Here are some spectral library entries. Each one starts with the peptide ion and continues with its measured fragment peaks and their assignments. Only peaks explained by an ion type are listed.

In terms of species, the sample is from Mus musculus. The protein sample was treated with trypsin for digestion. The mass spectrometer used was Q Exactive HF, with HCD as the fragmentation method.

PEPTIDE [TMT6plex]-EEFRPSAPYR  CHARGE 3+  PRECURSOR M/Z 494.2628
mz:120.08 ab:753 Imm-F, mz:136.08 ab:365 Imm-Y, mz:157.10 ab:115 int(PS-CO), mz:157.11 ab:71 y(1)-H2O
mz:158.09 ab:307 y(1)-NH3, mz:167.08 ab:97 int(PS-H2O), mz:175.12 ab:999 y(1), mz:185.09 ab:105 int(PS)
mz:230.17 ab:647 intact tag, mz:233.13 ab:295 int(PY-CO), mz:238.12 ab:125 int(PSA-H2O), mz:256.13 ab:67 int(PSA)
mz:261.12 ab:162 int(PY), mz:304.18 ab:61 int(FR), mz:321.16 ab:167 y(2)-NH3, mz:331.22 ab:219 a(1)
mz:359.21 ab:439 b(1), mz:396.22 ab:77 b(4)^2+, mz:418.21 ab:503 y(3)-NH3, mz:435.24 ab:320 y(3)
mz:460.26 ab:231 a(2), mz:479.25 ab:76 b(6)-H2O^2+, mz:488.26 ab:975 b(2), mz:497.27 ab:63 y(8)^2+
mz:506.27 ab:203 y(4), mz:523.78 ab:146 b(7)^2+, mz:593.30 ab:380 y(5), mz:607.33 ab:90 a(3)
mz:635.32 ab:173 b(3), mz:672.35 ab:73 y(6)-H2O, mz:673.33 ab:38 y(6)-NH3, mz:690.36 ab:926 y(6)
mz:774.40 ab:179 b(4)-NH3, mz:791.42 ab:69 b(4), mz:976.50 ab:64 y(8)-NH3, mz:1105.54 ab:70 y(9)-NH3
Conf.: 0.99

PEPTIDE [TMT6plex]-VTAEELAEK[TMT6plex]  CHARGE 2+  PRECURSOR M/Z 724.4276
mz:230.17 ab:999 intact tag, mz:301.24 ab:159 a(1), mz:329.24 ab:186 b(1), mz:376.28 ab:235 y(1)
mz:430.29 ab:97 b(2), mz:501.33 ab:29 b(3), mz:505.32 ab:110 y(2), mz:576.36 ab:120 y(3)
mz:630.37 ab:121 b(4), mz:689.44 ab:48 y(4), mz:731.41 ab:47 a(5), mz:759.41 ab:215 b(5)
mz:872.49 ab:137 b(6), mz:1018.57 ab:33 y(7), mz:1072.57 ab:25 b(8), mz:1119.61 ab:75 y(8)
Conf.: 0.99